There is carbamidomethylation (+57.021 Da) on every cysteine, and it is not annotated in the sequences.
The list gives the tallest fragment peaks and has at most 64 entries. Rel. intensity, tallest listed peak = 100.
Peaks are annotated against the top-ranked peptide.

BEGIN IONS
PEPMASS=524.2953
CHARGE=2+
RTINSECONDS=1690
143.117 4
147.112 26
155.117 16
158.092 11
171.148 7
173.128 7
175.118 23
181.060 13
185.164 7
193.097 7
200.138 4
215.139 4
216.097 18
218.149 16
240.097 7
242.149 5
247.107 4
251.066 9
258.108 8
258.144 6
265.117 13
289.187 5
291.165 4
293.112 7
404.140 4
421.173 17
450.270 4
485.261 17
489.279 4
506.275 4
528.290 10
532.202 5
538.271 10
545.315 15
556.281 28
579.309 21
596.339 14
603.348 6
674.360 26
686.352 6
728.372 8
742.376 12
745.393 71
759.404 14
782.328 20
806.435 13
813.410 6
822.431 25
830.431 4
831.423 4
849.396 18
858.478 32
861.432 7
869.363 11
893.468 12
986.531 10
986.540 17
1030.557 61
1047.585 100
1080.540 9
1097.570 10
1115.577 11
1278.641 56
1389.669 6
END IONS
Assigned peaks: 1047.59 (precursor), 147.11 (y1), 822.43 (y7), 579.31 (b5-NH3), 218.15 (y2), 155.12 (b1), 596.34 (b5), 759.40 (b6), 742.38 (b6-NH3), 893.47 (y8), 813.41 (b7-NH3), 289.19 (y3), 830.43 (b7), 200.14 (y2-H2O), 450.27 (b4-NH3)
Leading candidate: (+26.02)-KALQEYAAK
Estimated confidence: strong
Precursor error: +0.0 ppm
Share of listed intensity explained: 29%
Protein match: Complement component C6 (C6, P13671)

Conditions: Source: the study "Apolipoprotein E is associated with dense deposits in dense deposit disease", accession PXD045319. Sample origin: Homo sapiens. Recorded for this sample: material: laser-microdissected glomeruli (FFPE kidney biopsy); clinical group: dense deposit disease. The proteins were cleaved with trypsin.